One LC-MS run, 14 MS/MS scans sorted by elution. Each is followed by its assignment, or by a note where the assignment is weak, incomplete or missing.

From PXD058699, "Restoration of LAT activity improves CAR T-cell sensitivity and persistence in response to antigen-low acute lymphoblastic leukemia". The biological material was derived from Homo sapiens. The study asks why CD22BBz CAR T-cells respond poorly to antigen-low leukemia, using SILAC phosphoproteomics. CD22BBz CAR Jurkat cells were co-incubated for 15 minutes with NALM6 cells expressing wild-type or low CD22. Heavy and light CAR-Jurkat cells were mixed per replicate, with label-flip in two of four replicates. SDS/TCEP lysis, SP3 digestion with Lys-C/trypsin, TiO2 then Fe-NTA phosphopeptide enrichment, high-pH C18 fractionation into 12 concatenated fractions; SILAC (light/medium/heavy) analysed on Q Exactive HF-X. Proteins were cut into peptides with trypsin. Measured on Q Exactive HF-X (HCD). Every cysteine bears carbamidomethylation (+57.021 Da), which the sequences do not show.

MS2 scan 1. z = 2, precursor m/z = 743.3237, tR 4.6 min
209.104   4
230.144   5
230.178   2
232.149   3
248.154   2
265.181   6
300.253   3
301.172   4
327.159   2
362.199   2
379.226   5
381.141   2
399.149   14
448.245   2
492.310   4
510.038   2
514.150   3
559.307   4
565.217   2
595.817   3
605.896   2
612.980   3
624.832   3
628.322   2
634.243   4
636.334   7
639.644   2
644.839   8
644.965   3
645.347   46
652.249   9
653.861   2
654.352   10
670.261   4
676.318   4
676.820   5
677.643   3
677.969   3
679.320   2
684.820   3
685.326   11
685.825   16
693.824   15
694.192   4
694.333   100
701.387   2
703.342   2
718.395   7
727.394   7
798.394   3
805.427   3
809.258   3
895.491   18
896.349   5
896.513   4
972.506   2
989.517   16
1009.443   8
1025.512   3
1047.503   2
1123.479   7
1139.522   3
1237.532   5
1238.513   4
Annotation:
m/z 232.149: b2-98
m/z 248.154: y2-17
m/z 265.181: y2
m/z 362.199: y3-17
m/z 379.226: y3
m/z 399.149: b3-98
m/z 492.310: y4
m/z 670.261: b6-98
m/z 694.333: precursor-98^2
m/z 701.387: y6-17
m/z 718.395: y6
m/z 805.427: y7
m/z 896.349: b8-98
m/z 972.506: y9-17
m/z 989.517: y9
m/z 1009.443: b9-98
m/z 1123.479: b10-98
m/z 1237.532: b11-98
Candidates, best first: {"S[Phospho]R[Label:13C(6)]S[Phospho]PSSPELNNK[Label:2H(4)]": "99%"}
Precursor error: +1.5 ppm; Backbone bonds with an ion: 6 of 11; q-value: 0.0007; Protein: Serine/arginine repetitive matrix protein 2 (SRRM2, Q9UQ35); Species: Homo sapiens

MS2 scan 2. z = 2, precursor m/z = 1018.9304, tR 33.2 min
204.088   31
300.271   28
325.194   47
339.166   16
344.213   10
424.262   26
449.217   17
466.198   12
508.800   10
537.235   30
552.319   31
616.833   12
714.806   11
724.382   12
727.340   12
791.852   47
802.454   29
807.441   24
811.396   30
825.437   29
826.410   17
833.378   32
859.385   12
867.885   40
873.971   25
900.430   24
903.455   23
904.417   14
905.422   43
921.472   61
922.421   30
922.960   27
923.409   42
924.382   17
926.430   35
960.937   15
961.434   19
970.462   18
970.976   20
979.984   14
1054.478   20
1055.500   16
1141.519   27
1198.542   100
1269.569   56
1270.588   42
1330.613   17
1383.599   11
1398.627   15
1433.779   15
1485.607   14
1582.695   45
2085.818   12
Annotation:
m/z 325.194: y3
m/z 424.262: y4
m/z 552.319: y6
m/z 724.382: y8
m/z 791.852: y17^2
m/z 811.396: y9
m/z 833.378: y18-98^2
m/z 926.430: y10
m/z 1054.478: y11
m/z 1141.519: y12
m/z 1198.542: y13
m/z 1269.569: y14
m/z 1398.627: y15
m/z 1582.695: y17
Candidates, best first: {"SVST[Phospho]PSEAGSQDSGDGAVGSR[Label:13C(6)]": "70%", "S[Phospho]VSTPSEAGSQDSGDGAVGSR[Label:13C(6)]": "25%", "SVS[Phospho]TPSEAGSQDSGDGAVGSR[Label:13C(6)]": "5%"}
Too few site-determining ions to place the modification firmly.
Protein: Cytoplasmic dynein 1 intermediate chain 2 (DYNC1I2, Q13409); Species: Homo sapiens

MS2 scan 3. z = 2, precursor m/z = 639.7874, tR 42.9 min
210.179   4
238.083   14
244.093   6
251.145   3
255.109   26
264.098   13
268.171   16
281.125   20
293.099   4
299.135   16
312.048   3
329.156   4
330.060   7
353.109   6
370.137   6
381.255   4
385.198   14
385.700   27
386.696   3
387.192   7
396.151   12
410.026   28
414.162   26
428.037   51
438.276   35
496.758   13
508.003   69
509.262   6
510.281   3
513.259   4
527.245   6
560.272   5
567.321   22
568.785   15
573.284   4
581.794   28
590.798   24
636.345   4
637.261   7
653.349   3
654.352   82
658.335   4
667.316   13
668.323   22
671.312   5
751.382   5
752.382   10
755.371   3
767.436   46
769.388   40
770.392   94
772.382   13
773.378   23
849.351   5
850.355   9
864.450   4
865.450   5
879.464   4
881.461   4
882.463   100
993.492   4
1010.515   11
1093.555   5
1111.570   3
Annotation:
m/z 251.145: y2-17
m/z 268.171: y2
m/z 299.135: b3-98
m/z 381.255: y3
m/z 414.162: b4-98
m/z 438.276: y4
m/z 496.758: y9-18^2
m/z 527.245: b5-98
m/z 567.321: y5
m/z 590.798: precursor-98^2
m/z 636.345: y6-18
m/z 654.352: y6
m/z 767.436: y7
m/z 864.450: y8-18
m/z 882.463: y8
m/z 993.492: y9-17
m/z 1010.515: y9
m/z 1093.555: y10-18
m/z 1111.570: y10
Candidates, best first: {"S[Phospho]TQDLSEGISR[Label:13C(6)]": "80%", "ST[Phospho]QDLSEGISR[Label:13C(6)]": "20%"}
Too few site-determining ions to place the modification firmly.
Protein: A-kinase anchor protein 5 (AKAP5, P24588); Species: Homo sapiens

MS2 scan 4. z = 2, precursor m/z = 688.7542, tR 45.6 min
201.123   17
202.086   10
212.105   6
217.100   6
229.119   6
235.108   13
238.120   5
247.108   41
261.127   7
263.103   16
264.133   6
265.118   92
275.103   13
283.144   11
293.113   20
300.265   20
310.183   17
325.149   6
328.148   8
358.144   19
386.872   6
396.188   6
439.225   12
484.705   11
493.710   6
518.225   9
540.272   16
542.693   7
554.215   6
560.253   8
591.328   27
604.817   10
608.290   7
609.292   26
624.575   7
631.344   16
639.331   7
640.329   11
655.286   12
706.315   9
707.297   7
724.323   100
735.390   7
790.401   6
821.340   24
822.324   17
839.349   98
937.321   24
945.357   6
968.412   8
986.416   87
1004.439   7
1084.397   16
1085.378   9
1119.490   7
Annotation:
m/z 235.108: int. FD-28
m/z 263.103: int. FD
m/z 265.118: a2
m/z 275.103: b2-18
m/z 293.113: b2
m/z 310.183: y2
m/z 439.225: y3
m/z 493.710: y8-98^2
m/z 540.272: y4
m/z 542.693: y8^2
m/z 609.292: y5-98
m/z 724.323: y6-98
m/z 839.349: y7-98
m/z 937.321: y7
m/z 986.416: y8-98
m/z 1084.397: y8
Candidates, best first: {"EYFDDS[Phospho]TEER[Label:13C(6)]": "98%"}
Precursor error: +1.9 ppm; Backbone bonds with an ion: 5 of 9; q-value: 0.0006; Protein: Serum response factor-binding protein 1 (SRFBP1, Q8NEF9); Species: Homo sapiens

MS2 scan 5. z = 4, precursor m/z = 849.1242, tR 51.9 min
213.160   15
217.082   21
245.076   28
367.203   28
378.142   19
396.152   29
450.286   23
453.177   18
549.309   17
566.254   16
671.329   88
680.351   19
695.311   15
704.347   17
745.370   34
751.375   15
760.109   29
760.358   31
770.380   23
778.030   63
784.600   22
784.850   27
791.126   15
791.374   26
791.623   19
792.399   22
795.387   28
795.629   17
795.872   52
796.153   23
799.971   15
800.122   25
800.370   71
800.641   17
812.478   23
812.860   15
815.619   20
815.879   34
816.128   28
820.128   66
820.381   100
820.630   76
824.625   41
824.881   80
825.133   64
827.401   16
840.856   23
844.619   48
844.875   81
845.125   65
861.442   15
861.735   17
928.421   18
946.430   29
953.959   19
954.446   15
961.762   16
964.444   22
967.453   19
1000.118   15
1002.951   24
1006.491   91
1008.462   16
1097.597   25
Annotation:
m/z 378.142: b3-18
m/z 396.152: b3
m/z 450.286: y4
m/z 453.177: b4
m/z 549.309: y10^2
m/z 566.254: b5
m/z 680.351: y6
m/z 695.311: b6
m/z 770.380: y14^2
m/z 778.030: y20^3
m/z 784.600: y27^4
m/z 784.850: y27^4 iso1
m/z 824.625: precursor-98^4
m/z 824.881: precursor-98^4 iso1
m/z 825.133: precursor-98^4 iso2
m/z 827.401: y15^2
m/z 844.619: precursor-18^4
m/z 844.875: precursor-17^4
m/z 845.125: precursor-17^4 iso1
m/z 964.444: b9-98
m/z 1000.118: y26^3
m/z 1097.597: y10
Candidates, best first: {"EEHGIELSS[Phospho]PR[Label:13C(6)]HS[Phospho]DNPSEEGEVK[Label:2H(4)]DDGLEK[Label:2H(4)]": "35%", "EEHGIELS[Phospho]SPR[Label:13C(6)]HS[Phospho]DNPSEEGEVK[Label:2H(4)]DDGLEK[Label:2H(4)]": "15%", "EEHGIELS[Phospho]S[Phospho]PR[Label:13C(6)]HSDNPSEEGEVK[Label:2H(4)]DDGLEK[Label:2H(4)]": "15%"}
Too few site-determining ions to place the modification firmly.

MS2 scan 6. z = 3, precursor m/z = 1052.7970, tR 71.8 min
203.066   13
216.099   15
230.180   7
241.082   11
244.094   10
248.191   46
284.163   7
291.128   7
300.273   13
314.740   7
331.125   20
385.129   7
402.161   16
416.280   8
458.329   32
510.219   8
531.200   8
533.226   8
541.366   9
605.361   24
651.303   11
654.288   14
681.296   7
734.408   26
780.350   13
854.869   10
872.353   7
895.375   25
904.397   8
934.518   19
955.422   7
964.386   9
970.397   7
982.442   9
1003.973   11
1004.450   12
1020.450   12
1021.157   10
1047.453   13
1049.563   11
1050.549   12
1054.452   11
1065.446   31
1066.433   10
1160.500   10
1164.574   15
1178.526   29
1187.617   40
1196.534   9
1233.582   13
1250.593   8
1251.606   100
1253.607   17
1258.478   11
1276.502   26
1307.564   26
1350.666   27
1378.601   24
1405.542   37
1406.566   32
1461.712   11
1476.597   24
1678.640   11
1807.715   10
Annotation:
m/z 203.066: int. SD
m/z 216.099: int. DQ-28
m/z 230.180: y2-18
m/z 244.094: int. DQ
m/z 248.191: y2
m/z 331.125: int. SDQ
m/z 402.161: int. ASDQ
m/z 458.329: y4
m/z 533.226: b9-98^2
m/z 541.366: y5-64
m/z 605.361: y5
m/z 651.303: b5
m/z 654.288: b11-98^2
m/z 734.408: y6
m/z 780.350: b6
m/z 854.869: b15-98^2
m/z 895.375: b7
m/z 904.397: b16-98^2
m/z 934.518: y8
m/z 964.386: b8-98
m/z 1049.563: y9
m/z 1065.446: b9-98
m/z 1164.574: y10
m/z 1178.526: b10-98
m/z 1233.582: y11-18
m/z 1251.606: y11
m/z 1258.478: b10-18
m/z 1276.502: b10
m/z 1307.564: b11-98
m/z 1350.666: y12
m/z 1378.601: b12-98
m/z 1405.542: b11
m/z 1461.712: y13-17
m/z 1476.597: b12
m/z 1678.640: b14
Candidates, best first: {"TR[Label:13C(6)]EEEEDS[Phospho]TIEASDQVSDDTVEM[Oxidation]PLPK[Label:2H(4)]": "90%", "TR[Label:13C(6)]EEEEDST[Phospho]IEASDQVSDDTVEM[Oxidation]PLPK[Label:2H(4)]": "10%"}
Too few site-determining ions to place the modification firmly.
Precursor error: +2.2 ppm; Backbone bonds with an ion: 16 of 26; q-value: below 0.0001; Protein: Nucleoprotein TPR (TPR, P12270); Species: Homo sapiens

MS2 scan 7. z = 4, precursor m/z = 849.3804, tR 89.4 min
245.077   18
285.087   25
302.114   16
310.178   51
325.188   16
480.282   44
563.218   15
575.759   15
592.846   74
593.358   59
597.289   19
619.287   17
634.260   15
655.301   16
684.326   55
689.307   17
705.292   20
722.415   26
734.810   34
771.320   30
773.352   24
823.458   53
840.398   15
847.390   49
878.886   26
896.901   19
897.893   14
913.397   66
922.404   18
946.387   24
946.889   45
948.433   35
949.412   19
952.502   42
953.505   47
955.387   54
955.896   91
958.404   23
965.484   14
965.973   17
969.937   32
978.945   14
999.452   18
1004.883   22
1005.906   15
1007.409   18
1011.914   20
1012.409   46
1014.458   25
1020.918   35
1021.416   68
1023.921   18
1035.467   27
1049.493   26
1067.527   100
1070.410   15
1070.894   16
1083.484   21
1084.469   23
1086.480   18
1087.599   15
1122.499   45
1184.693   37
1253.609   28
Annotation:
m/z 310.178: y2
m/z 597.289: y5
m/z 684.326: y6
m/z 689.307: b13^2
m/z 773.352: b15-98^2
m/z 847.390: y7
m/z 878.886: b16^2
m/z 913.397: b17-18^2
m/z 922.404: b17^2
m/z 948.433: y8
m/z 965.484: b19-98^2
m/z 969.937: b18-18^2
m/z 978.945: b18^2
m/z 1014.458: b19^2
m/z 1035.467: y9
m/z 1084.469: b10
m/z 1122.499: y10
Candidates, best first: {"SGSFR[Label:13C(6)]DPTDDVHGS[Phospho]VLSLASSASSTYSSAEER[Label:13C(6)]": "60%", "SGS[Phospho]FR[Label:13C(6)]DPTDDVHGSVLSLASSASSTYSSAEER[Label:13C(6)]": "15%", "S[Phospho]GSFR[Label:13C(6)]DPTDDVHGSVLSLASSASSTYSSAEER[Label:13C(6)]": "10%", "SGSFR[Label:13C(6)]DPT[Phospho]DDVHGSVLSLASSASSTYSSAEER[Label:13C(6)]": "5%"}
Too few site-determining ions to place the modification firmly.
Protein: Neuron navigator 1 (NAV1, Q8NEY1); Species: Homo sapiens

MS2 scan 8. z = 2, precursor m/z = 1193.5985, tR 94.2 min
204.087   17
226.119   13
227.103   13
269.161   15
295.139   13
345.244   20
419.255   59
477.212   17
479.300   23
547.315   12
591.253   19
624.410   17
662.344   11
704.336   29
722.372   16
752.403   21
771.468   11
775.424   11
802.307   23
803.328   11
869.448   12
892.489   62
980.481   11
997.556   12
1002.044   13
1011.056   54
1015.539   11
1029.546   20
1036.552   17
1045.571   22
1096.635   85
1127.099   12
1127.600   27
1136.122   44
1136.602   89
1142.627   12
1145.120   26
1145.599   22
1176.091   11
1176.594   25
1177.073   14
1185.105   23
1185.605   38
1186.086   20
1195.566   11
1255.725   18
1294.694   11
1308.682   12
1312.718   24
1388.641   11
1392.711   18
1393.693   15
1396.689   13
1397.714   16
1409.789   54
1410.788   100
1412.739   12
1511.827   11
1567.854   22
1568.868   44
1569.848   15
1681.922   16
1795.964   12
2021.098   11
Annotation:
m/z 269.161: y2
m/z 479.300: y4
m/z 775.424: y15-18^2
m/z 802.307: b7-17
m/z 892.489: y8
m/z 1002.044: y19-17^2
m/z 1029.546: y9
m/z 1142.627: y10
m/z 1255.725: y11
m/z 1312.718: y12
m/z 1409.789: y13
m/z 1567.854: y15
Candidates, best first: {"QAS[Phospho]PQNLGTPGLLHPQTSPLLH": "90%"}
Precursor error: -0.7 ppm; Backbone bonds with an ion: 9 of 21; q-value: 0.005; Protein: Multifunctional protein CAD (CAD, P27708); Species: Homo sapiens; Specificity: one end was not made by the enzyme

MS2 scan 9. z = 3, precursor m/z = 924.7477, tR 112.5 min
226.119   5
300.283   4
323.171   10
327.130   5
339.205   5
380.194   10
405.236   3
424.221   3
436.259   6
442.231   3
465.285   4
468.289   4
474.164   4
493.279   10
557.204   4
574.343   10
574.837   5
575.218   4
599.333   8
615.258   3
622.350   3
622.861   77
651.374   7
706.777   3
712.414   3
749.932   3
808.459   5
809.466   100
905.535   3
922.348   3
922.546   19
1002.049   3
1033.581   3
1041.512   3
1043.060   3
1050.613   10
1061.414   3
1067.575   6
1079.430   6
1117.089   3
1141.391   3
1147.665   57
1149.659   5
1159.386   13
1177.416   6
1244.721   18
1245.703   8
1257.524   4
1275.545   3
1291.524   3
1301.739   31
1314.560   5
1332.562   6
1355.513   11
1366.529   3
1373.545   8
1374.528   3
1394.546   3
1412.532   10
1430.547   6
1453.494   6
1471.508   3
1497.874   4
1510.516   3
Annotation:
m/z 226.119: int. PQ
m/z 323.171: int. PPQ
m/z 327.130: b3-18
m/z 339.205: int. PQL
m/z 380.194: int. GPPQ
m/z 405.236: y7^2
m/z 436.259: int. PPQL
m/z 468.289: y4
m/z 474.164: b4-18
m/z 574.343: y10^2
m/z 575.218: b5-98
m/z 599.333: y5
m/z 622.861: y11^2
m/z 651.374: y12^2
m/z 712.414: y6
m/z 809.466: y7
m/z 905.535: y8-17
m/z 922.546: y8
m/z 1033.581: y9-17
m/z 1041.512: y20-18^2
m/z 1050.613: y9
m/z 1147.665: y10
m/z 1177.416: b11-98
m/z 1244.721: y11
m/z 1301.739: y12
m/z 1373.545: b13-98
m/z 1430.547: b14-98
m/z 1453.494: b13-18
m/z 1471.508: b13
m/z 1497.874: y14
m/z 1510.516: b14-18
Candidates, best first: {"ESQM[Oxidation]T[Phospho]PSHGGS[Phospho]PVGPPQLPIMSSLR[Label:13C(6)]": "40%", "ESQM[Oxidation]TPS[Phospho]HGGS[Phospho]PVGPPQLPIMSSLR[Label:13C(6)]": "35%", "ES[Phospho]QM[Oxidation]TPSHGGS[Phospho]PVGPPQLPIMSSLR[Label:13C(6)]": "5%", "ESQM[Oxidation]T[Phospho]PS[Phospho]HGGSPVGPPQLPIMSSLR[Label:13C(6)]": "5%"}
Too few site-determining ions to place the modification firmly.
Protein: Peregrin (BRPF1, P55201); Species: Homo sapiens

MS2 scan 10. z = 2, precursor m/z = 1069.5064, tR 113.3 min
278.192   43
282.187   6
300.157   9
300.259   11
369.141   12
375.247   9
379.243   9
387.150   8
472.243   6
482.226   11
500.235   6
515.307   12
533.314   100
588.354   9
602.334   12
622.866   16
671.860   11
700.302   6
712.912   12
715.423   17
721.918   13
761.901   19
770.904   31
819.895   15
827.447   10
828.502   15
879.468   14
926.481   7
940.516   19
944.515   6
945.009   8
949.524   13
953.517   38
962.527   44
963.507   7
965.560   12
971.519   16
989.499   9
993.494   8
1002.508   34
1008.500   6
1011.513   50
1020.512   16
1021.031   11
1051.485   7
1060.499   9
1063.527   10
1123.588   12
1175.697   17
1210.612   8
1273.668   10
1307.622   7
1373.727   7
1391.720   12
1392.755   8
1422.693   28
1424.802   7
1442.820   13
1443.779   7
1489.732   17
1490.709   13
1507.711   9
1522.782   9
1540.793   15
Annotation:
m/z 278.192: y2
m/z 300.157: int. GEL
m/z 369.141: b4-18
m/z 379.243: y3
m/z 387.150: b4
m/z 472.243: a5
m/z 482.226: b5-18
m/z 500.235: b5
m/z 515.307: y5-18
m/z 533.314: y5
m/z 588.354: y11-98^2
m/z 602.334: y6-98
m/z 671.860: y12-98^2
m/z 700.302: y6
m/z 715.423: y7-98
m/z 770.904: y14-98^2
m/z 819.895: y14^2
m/z 827.447: y15-98^2
m/z 828.502: y8-98
m/z 926.481: y8
m/z 965.560: y9-98
m/z 1020.512: precursor-98^2
m/z 1060.499: precursor-18^2
m/z 1063.527: y9
m/z 1175.697: y11-98
m/z 1273.668: y11
m/z 1307.622: b12-18
m/z 1507.711: b14-98
m/z 1540.793: y14-98
Candidates, best first: {"EAGELPTS[Phospho]PLHLLS[Phospho]PGTPR[Label:13C(6)]": "95%"}
Precursor error: +1.4 ppm; Backbone bonds with an ion: 9 of 18; Protein: Lethal(3)malignant brain tumor-like protein 2 (L3MBTL2, Q969R5); Species: Homo sapiens

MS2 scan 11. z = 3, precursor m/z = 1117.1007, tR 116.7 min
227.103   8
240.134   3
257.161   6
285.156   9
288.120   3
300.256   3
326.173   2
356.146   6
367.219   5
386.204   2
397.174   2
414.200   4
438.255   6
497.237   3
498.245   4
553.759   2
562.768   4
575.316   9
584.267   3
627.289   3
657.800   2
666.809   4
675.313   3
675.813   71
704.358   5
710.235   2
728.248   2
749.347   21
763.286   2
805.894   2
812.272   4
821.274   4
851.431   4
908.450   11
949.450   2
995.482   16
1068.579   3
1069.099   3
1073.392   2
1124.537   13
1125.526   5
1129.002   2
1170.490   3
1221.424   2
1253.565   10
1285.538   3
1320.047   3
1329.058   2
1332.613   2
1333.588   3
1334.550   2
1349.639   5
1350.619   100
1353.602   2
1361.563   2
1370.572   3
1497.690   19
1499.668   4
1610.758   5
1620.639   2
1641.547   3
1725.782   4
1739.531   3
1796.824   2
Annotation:
m/z 227.103: int. PE
m/z 257.161: a3
m/z 285.156: b3
m/z 288.120: int. DTA
m/z 356.146: int. PEE
m/z 367.219: y2
m/z 386.204: a4
m/z 397.174: b4-17
m/z 414.200: b4
m/z 438.255: y3
m/z 497.237: b5-98
m/z 498.245: y8^2
m/z 553.759: y9-18^2
m/z 562.768: y9^2
m/z 575.316: y4
m/z 584.267: b6-98
m/z 627.289: y10^2
m/z 666.809: y11-18^2
m/z 675.813: y11^2
m/z 704.358: y5
m/z 749.347: y12^2
m/z 805.894: y13^2
m/z 851.431: y6
m/z 908.450: y7
m/z 949.450: y16^2
m/z 995.482: y8
m/z 1124.537: y9
m/z 1129.002: y19^2
m/z 1253.565: y10
m/z 1285.538: y22-98^2
m/z 1329.058: y23-98^2
m/z 1332.613: y11-18
m/z 1333.588: y11-17
m/z 1334.550: y22^2
m/z 1350.619: y11
m/z 1497.690: y12
m/z 1610.758: y13
m/z 1641.547: b15-98
m/z 1725.782: y14
m/z 1739.531: b15
m/z 1796.824: y15
Candidates, best first: {"GNIET[Phospho]SS[Phospho]EDEDDTADLFPEESGFEHAWR[Label:13C(6)]": "70%", "GNIETS[Phospho]S[Phospho]EDEDDTADLFPEESGFEHAWR[Label:13C(6)]": "25%"}
Too few site-determining ions to place the modification firmly.
Protein: ESF1 homolog (ESF1, Q9H501); Species: Homo sapiens

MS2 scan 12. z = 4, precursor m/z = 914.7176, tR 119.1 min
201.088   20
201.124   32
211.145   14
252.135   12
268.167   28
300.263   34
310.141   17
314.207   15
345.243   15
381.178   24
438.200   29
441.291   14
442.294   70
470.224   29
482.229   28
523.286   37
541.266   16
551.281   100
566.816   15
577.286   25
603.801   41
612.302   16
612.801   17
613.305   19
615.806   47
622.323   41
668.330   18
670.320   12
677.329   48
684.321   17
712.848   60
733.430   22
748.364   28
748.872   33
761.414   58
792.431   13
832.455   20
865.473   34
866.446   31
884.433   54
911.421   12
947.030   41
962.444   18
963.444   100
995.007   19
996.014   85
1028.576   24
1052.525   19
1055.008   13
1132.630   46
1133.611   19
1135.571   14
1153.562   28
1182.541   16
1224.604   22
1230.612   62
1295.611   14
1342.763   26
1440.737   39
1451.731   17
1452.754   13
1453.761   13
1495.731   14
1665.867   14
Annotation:
m/z 201.088: int. AE
m/z 201.124: b2
m/z 211.145: int. LP
m/z 268.167: int. LGP
m/z 310.141: int. PPD
m/z 314.207: b3
m/z 345.243: y3
m/z 381.178: int. APPD
m/z 438.200: int. PPDAG
m/z 442.294: y4
m/z 470.224: int. PATAE
m/z 482.229: y9^2
m/z 551.281: int. PPDAGL
m/z 566.816: y12-98^2
m/z 615.806: y12^2
m/z 832.455: y17-18^2
m/z 865.473: y9-98
m/z 884.433: b9
m/z 947.030: y20-98^2
m/z 963.444: y9
m/z 996.014: y20^2
m/z 1052.525: b11
m/z 1132.630: y12-98
m/z 1135.571: b12-18
m/z 1153.562: b12
m/z 1224.604: b13
m/z 1230.612: y12
m/z 1342.763: y14-98
m/z 1440.737: y14
m/z 1495.731: b16
Candidates, best first: {"TVLGPDTAEPATAEAAVAPPDAGLPLPGLPAEGS[Phospho]PPPK[Label:2H(4)]": "90%"}
Precursor error: +1.1 ppm; Backbone bonds with an ion: 13 of 37; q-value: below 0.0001; Protein: A-kinase anchor protein 1, mitochondrial (AKAP1, Q92667); Species: Homo sapiens

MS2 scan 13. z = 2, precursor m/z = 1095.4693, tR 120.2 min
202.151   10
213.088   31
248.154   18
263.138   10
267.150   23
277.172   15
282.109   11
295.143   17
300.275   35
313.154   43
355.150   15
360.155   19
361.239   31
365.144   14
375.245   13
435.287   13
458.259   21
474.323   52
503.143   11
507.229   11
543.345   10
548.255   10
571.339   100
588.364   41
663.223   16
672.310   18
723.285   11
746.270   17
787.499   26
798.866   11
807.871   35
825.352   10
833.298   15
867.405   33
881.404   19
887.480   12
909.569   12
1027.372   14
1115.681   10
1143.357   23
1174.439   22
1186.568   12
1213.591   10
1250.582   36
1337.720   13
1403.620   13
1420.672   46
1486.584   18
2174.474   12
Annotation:
m/z 248.154: b2
m/z 295.143: y2-18
m/z 313.154: y2
m/z 360.155: int. PDF
m/z 361.239: b3
m/z 474.323: b4
m/z 571.339: b5-17
m/z 588.364: b5
m/z 672.310: y5
m/z 887.480: b8
m/z 1250.582: b11
m/z 1420.672: b13-98
Candidates, best first: {"K[Label:2H(4)]DILNPDSSM[Oxidation]ETS[Phospho]PDFFF": "80%", "K[Label:2H(4)]DILNPDSSM[Oxidation]ET[Phospho]SPDFFF": "5%"}
Too few site-determining ions to place the modification firmly.
Protein: Gamma-interferon-inducible protein 16 (IFI16, Q16666); Species: Homo sapiens

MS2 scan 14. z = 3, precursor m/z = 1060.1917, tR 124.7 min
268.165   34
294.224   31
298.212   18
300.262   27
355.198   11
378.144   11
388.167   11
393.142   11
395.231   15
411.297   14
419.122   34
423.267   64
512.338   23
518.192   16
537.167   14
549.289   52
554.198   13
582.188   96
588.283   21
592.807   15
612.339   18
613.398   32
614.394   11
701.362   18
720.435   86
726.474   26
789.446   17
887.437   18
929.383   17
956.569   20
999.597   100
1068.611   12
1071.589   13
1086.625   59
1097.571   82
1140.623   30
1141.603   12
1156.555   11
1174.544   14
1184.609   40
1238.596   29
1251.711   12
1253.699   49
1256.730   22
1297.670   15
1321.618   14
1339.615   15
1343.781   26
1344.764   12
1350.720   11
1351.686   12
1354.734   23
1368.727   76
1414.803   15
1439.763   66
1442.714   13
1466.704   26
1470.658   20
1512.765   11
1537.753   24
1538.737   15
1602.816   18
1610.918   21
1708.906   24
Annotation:
m/z 268.165: int. PVA
m/z 294.224: y2
m/z 355.198: int. PVAS
m/z 378.144: int. PLS[Phospho]
m/z 388.167: b3
m/z 395.231: y7-98^2
m/z 423.267: y3
m/z 549.289: y9^2
m/z 588.283: b5
m/z 592.807: y10^2
m/z 701.362: b6
m/z 720.435: y6
m/z 789.446: y7-98
m/z 887.437: y7
m/z 999.597: y9-98
m/z 1086.625: y10-98
m/z 1097.571: y9
m/z 1174.544: b11-18
m/z 1184.609: y10
m/z 1256.730: y12-98
m/z 1297.670: y11
m/z 1321.618: b12-18
m/z 1339.615: b12
m/z 1343.781: y13-98
m/z 1354.734: y12
m/z 1414.803: y14-98
m/z 1470.658: b13
m/z 1512.765: y14
m/z 1610.918: y16-98
m/z 1708.906: y16
Candidates, best first: {"LNCSLLSSESTFMPVASGLSPLS[Phospho]PTVELR[Label:13C(6)]": "99%"}
Precursor error: +3.1 ppm; Backbone bonds with an ion: 14 of 28; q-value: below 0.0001; Protein: Centrosomal protein of 97 kDa (CEP97, Q8IW35); Species: Homo sapiens